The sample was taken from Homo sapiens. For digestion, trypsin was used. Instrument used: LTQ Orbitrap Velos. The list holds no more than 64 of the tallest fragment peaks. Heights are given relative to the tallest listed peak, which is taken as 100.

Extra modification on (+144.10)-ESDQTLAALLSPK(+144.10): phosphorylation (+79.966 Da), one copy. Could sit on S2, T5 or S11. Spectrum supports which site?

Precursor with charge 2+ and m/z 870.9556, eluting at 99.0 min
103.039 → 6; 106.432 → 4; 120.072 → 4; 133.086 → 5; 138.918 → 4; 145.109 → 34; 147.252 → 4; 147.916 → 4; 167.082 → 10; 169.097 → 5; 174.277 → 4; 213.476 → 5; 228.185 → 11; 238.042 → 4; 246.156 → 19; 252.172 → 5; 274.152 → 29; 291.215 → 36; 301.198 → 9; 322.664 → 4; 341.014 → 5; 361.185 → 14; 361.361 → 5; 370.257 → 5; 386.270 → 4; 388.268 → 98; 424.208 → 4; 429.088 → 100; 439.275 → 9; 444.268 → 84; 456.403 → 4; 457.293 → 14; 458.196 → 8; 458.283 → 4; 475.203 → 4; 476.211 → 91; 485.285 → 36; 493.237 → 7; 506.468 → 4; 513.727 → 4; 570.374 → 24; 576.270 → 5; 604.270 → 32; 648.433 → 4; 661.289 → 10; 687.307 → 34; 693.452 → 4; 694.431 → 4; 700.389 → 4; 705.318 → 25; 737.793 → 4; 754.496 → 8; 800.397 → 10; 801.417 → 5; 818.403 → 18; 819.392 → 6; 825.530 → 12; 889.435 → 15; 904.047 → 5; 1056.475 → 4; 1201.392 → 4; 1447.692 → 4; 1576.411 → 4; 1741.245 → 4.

The peptide is (+144.10)-ESDQTLAALLS(+79.97)PK(+144.10), with the modification on S11. Supporting ion data: b5 at 705.318, b6 at 818.403 and b7 at 889.435. Fit: S11, not T5. Ion evidence (b3 at 476.211, b4 at 604.270 and b5 at 705.318) fits S11, not S2.

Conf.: very strong
Peak annotations: 145.109 [cleaved tag]; 246.156 [a1]; 274.152 [b1]; 291.215 [y1]; 361.185 [b2]; 370.257 [y2-H2O]; 388.268 [y2]; 457.293 [y3-H3PO4]; 458.196 [b3-H2O]; 476.211 [b3]; 570.374 [y4-H3PO4]; 604.270 [b4]; 687.307 [b5-H2O]; 705.318 [b5]; 754.496 [y6-H3PO4]; 800.397 [b6-H2O]; 818.403 [b6]; 825.530 [y7-H3PO4]; 889.435 [b7]